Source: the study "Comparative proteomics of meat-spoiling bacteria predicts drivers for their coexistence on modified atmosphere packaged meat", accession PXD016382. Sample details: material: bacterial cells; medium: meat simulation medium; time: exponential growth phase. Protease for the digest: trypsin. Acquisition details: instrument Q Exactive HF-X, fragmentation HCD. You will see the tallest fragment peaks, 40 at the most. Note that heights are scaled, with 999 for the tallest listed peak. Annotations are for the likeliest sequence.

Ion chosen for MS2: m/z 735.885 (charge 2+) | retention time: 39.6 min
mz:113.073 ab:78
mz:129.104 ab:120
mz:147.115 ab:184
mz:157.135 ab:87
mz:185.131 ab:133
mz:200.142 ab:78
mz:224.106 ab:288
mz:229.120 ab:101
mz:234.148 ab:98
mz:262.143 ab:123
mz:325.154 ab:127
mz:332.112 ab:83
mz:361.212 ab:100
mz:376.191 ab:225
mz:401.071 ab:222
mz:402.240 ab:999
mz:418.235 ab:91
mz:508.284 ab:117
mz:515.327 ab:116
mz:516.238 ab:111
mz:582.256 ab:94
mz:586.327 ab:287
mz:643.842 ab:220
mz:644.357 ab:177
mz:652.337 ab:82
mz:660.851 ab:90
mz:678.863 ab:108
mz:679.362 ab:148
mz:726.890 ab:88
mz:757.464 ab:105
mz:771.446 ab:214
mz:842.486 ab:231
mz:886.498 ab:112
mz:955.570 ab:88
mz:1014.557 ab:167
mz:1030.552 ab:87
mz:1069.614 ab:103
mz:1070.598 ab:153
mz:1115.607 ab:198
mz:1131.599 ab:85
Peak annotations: none
ID: unknown
Measured neutral mass: 1469.755 Da